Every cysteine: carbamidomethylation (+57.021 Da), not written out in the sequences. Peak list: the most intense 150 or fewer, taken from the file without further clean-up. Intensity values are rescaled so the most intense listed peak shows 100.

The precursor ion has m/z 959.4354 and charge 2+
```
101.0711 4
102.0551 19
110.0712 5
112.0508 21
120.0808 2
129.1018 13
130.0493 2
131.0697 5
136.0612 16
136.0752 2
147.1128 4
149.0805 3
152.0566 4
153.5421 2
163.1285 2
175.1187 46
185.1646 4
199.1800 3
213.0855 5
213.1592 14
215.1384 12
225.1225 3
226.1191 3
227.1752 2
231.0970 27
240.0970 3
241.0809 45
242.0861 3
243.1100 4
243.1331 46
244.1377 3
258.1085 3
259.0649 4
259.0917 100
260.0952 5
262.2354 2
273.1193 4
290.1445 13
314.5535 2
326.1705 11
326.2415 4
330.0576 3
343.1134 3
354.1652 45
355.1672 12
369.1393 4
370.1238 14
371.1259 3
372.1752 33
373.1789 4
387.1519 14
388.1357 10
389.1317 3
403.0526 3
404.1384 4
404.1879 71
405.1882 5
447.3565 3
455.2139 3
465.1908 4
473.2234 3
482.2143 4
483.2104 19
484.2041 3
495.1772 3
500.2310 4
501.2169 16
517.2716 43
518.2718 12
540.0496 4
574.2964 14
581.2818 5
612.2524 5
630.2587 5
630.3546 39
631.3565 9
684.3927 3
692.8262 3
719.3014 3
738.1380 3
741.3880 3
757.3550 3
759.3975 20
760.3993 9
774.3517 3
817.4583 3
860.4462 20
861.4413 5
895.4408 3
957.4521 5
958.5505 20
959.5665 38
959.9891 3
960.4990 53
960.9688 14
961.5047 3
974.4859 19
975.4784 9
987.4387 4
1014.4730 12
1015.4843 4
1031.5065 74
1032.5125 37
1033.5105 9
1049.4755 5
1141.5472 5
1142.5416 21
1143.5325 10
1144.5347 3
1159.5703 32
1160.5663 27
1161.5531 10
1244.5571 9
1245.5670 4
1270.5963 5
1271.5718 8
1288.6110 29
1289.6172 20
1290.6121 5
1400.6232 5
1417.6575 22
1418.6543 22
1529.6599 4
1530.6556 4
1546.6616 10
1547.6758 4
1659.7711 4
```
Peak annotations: 259.0917 b2, 1031.5065 y9, 404.1879 y3, 243.1331 internal EL, 175.1187 y1, 354.1652 b3-H2O, 241.0809 b2-H2O, 517.2716 y4, 630.3546 y5, 1032.5125 y9 isotope, 372.1752 b3, 1159.5703 y10, 1288.6110 y11, 1160.5663 y10 isotope, 231.0970 a2, 1417.6575 y12, 1418.6543 y12 isotope, 1142.5416 y10-NH3, 1289.6172 y11 isotope, 860.4462 y7, 759.3975 y6, 102.0551 a1, 483.2104 b4-H2O, 974.4859 y8, 501.2169 b4, 387.1519 internal EEQ, 370.1238 internal EEE-H2O, 290.1445 y2, 1014.4730 y9-NH3, 215.1384 internal EL-CO, 355.1672 b3-H2O isotope, 518.2718 y4 isotope, 388.1357 internal EEE, 760.3993 y6 isotope, 1033.5105 y9 2nd isotope, 631.3565 y5 isotope, 1271.5718 y11-NH3, 405.1882 y3 isotope, 260.0952 b2 isotope, 1270.5963 y11-H2O, 630.2587 b5, 1400.6232 y12-NH3, 1290.6121 y11 2nd isotope, 1141.5472 y10-H2O, 612.2524 b5-H2O, 957.4521 y8-NH3, 1529.6599 y13-NH3, 1015.4843 y9-NH3 isotope, 101.0711 imm Q, 1530.6556 y13-NH3 isotope, 273.1193 y2-NH3, 373.1789 b3 isotope, 369.1393 internal EEQ-H2O, 1659.7711 y14, 258.1085 internal EQ, 244.1377 internal EL isotope, 240.0970 internal EQ-H2O, 371.1259 internal EEE-H2O isotope, 199.1800 internal LI-CO, 225.1225 internal EL-H2O, 473.2234 a4, 242.0861 b2-H2O isotope, 741.3880 y6-H2O, 227.1752 internal LI
First choice: EELEEEQGNTELINDR, probability 99%
Modifications: none
Formula: C77H124N22O35
Share of listed intensity explained: 73%
Bonds covered: 14 of 15
Protein's organism: Homo sapiens

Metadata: Organism(s): Homo sapiens. Experimental condition: run type: fraction series; strain: HCCLM3; material: cells; health: hepatocellular carcinoma; method: Q Exactive, data-dependent LC-MS/MS. MS/MS fragmentation: HCD.